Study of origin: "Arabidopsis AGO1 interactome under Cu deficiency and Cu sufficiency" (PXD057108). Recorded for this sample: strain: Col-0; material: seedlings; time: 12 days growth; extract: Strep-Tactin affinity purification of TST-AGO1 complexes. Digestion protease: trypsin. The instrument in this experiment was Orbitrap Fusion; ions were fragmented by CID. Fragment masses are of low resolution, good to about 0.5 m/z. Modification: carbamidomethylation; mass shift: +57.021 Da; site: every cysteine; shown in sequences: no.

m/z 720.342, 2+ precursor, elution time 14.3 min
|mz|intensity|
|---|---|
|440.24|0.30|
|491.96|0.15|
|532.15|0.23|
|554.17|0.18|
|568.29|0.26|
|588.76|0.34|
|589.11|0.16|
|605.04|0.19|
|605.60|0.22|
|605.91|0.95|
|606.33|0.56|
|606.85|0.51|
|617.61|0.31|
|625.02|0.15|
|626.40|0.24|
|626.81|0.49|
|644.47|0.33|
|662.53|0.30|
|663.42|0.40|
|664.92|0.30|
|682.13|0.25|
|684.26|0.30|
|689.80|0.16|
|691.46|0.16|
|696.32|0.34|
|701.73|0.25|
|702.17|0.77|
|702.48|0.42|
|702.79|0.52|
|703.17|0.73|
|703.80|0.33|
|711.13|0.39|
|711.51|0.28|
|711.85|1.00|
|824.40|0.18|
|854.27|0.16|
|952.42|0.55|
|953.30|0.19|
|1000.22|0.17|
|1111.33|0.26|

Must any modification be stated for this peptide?
Negative.

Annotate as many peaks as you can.
952.42 (y7); 711.13 (precursor-H2O++); 696.32 (y5); 440.24 (y3); 568.29 (y4); 1111.33 (b10-NH3); 626.40 (y10++); 953.30 (y7 isotope); 824.40 (y6); 1000.22 (b9); 854.27 (b8-H2O)

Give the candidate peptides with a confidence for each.
STGNQQQQQQHR
P(correct): 0.99
Not ruled out: none found